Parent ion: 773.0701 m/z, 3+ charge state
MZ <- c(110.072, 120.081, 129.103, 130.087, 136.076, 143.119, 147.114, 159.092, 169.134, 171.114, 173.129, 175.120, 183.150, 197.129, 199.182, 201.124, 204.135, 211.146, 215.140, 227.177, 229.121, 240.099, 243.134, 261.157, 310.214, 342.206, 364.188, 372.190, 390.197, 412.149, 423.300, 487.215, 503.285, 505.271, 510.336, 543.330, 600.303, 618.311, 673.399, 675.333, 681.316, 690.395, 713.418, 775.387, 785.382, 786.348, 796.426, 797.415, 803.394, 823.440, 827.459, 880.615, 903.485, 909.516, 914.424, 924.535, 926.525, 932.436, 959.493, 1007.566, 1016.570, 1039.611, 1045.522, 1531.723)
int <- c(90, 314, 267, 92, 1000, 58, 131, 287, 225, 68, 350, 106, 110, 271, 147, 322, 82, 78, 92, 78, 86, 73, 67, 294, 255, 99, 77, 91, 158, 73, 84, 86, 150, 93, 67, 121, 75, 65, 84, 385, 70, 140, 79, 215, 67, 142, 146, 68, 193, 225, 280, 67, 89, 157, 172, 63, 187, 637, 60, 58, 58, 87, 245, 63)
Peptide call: SLYPVLLSN[+0.9840]GNLIEQGDLEGGK
Est. probability: 0.80
Competing matches: SLYPVLLSNGN[+0.9840]LIEQGDLEGGK (0.15)
The doubt is over which residue is modified.
Precursor neutral mass: 2316.188 Da
Peak labels, taking the likeliest candidate:
129.10	y1-H2O
130.09	y1-NH3
136.08	Y immonium
147.11	y1
169.13	int PV-CO
173.13	a2
197.13	int PV
199.18	int LL-CO
201.12	b2
204.14	y2
215.14	int IE-CO
227.18	int LL
229.12	int DL
243.13	int IE
261.16	y3
310.21	int PVL
364.19	b3
372.19	y4-H2O
390.20	y4
423.30	int PVLL
503.29	y5
600.30	y6-H2O
618.31	y6
673.40	b6
675.33	y7
785.38	y8-H2O
803.39	y8
914.42	y9-H2O
932.44	y9
1045.52	y10
1531.72	y15

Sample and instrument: The peptides result from digestion with trypsin. The method of fragmentation was HCD.